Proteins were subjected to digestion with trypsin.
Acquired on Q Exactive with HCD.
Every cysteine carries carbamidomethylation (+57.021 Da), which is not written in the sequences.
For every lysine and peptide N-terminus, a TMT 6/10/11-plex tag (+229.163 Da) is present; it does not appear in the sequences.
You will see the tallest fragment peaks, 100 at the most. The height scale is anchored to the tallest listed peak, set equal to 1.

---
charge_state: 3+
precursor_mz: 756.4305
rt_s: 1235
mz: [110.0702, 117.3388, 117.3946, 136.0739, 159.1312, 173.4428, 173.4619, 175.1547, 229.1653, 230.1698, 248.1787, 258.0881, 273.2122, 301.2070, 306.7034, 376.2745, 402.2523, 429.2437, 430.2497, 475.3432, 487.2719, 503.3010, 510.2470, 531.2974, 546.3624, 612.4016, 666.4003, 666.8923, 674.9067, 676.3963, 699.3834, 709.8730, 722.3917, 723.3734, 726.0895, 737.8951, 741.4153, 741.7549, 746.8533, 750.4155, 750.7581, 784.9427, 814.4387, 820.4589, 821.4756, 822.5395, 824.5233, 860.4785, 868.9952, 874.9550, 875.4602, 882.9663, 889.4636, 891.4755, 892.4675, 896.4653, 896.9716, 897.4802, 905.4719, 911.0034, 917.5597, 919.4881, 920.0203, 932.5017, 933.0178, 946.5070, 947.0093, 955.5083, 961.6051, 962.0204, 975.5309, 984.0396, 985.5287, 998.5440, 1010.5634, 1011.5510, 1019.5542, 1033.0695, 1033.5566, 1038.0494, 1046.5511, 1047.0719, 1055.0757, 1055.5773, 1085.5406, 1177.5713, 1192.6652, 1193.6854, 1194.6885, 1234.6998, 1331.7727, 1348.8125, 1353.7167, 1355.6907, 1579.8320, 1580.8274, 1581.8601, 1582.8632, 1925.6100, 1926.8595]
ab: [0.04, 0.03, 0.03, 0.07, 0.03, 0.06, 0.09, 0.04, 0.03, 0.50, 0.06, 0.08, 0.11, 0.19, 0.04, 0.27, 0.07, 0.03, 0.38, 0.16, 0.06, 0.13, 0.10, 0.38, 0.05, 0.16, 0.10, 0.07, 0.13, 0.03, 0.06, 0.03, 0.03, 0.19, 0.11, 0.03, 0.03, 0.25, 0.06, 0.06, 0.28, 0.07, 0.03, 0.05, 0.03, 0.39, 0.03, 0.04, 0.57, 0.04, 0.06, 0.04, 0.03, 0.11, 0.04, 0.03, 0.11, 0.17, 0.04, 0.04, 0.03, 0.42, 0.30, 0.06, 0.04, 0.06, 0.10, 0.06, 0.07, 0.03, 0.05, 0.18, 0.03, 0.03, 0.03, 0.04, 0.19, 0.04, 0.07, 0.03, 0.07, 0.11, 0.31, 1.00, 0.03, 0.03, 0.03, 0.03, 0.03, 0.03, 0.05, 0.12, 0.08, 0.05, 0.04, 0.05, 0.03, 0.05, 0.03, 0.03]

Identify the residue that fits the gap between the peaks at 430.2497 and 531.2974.
The match is threonine (T): gap 101.0477, residue mass 101.0477.

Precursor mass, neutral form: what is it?
Applying (m/z − 1.00728) × 3 yields 2266.270 Da.

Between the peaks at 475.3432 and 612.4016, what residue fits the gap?
Delta = 137.0584; match: histidine (H) (residue mass 137.0589).

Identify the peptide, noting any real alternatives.
* AETPAGYPCIRPIHVK (99%)

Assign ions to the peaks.
110.0702 H immonium; 136.0739 Y immonium; 230.1698 cleaved tag; 258.0881 internal PC; 273.2122 a1+; 301.2070 b1+; 306.7034 y3++; 376.2745 y1+; 402.2523 a2+; 430.2497 b2+; 475.3432 y2+; 503.3010 a3+; 531.2974 b3+; 546.3624 y7++; 612.4016 y3+; 666.4003 y9-NH3++; 674.9067 y9++; 699.3834 b5+; 723.3734 b11++; 750.7581 parent-NH3+++; 784.9427 y11++; 822.5395 y5+; 860.4785 y13-NH3++; 868.9952 y13++; 896.9716 b14++; 897.4802 b14++ iso1; 911.0034 y14-NH3++; 946.5070 b15++; 947.0093 b15++ iso1; 961.6051 y6-NH3+; 975.5309 y15-NH3++; 984.0396 y15++; 1331.7727 y9-NH3+; 1348.8125 y9+

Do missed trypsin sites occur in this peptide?
Missed sites: 0.

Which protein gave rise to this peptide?
Germin-like protein subfamily 3 member 1 (GLP1, P94040), residues 30 to 45; number of other genes with the same peptide: 1.

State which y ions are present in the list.
y1, y2, y3, y5, y7, y9, y11, y13 and y15.